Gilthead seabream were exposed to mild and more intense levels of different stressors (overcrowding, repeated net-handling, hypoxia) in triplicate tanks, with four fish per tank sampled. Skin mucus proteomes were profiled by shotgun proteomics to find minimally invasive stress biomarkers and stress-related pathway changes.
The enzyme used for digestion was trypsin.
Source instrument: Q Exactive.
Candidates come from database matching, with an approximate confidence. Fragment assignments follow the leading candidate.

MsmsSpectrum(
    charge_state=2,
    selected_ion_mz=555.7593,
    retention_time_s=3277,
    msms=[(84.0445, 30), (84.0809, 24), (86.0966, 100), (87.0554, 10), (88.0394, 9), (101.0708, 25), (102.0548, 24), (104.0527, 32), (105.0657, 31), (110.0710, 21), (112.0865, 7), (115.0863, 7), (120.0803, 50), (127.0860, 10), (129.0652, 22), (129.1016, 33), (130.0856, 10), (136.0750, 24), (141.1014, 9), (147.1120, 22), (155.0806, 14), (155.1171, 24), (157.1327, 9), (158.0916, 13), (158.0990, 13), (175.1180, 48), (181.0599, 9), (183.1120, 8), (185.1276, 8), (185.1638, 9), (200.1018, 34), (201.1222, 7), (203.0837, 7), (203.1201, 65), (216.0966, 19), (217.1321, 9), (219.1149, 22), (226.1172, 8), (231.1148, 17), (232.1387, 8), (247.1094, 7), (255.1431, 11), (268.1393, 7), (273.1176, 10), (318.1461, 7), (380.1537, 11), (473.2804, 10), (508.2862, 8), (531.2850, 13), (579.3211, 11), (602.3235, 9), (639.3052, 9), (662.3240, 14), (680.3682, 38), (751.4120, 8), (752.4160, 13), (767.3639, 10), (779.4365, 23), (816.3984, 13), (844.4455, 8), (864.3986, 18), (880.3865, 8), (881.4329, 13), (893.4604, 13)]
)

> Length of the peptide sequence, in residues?
Length: 9 residues.

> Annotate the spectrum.
175.1180 y1 | 104.0527 imm. M | 84.0445 imm. E-H2O | 101.0708 imm. Q | 102.0548 imm. E | 219.1149 a2 | 864.3986 y7 | 662.3240 y5 | 531.2850 y4 | 158.0916 y1-NH3 | 183.1120 b2-CH4SO | 112.0865 imm. R-NH3 | 247.1094 b2 | 318.1461 b3

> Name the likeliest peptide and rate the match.
M[Oxidation]VAMMVQER (fairly confident) or MVAM[Oxidation]MVQER (doubtful)
Localization is not certain.
Probably co-isolated: GAAMVTAVAYR (2+), giving 129.0652 b2 | 200.1018 b3 | 508.2862 y4 | 579.3211 y5 | 680.3682 y6 | 779.4365 y7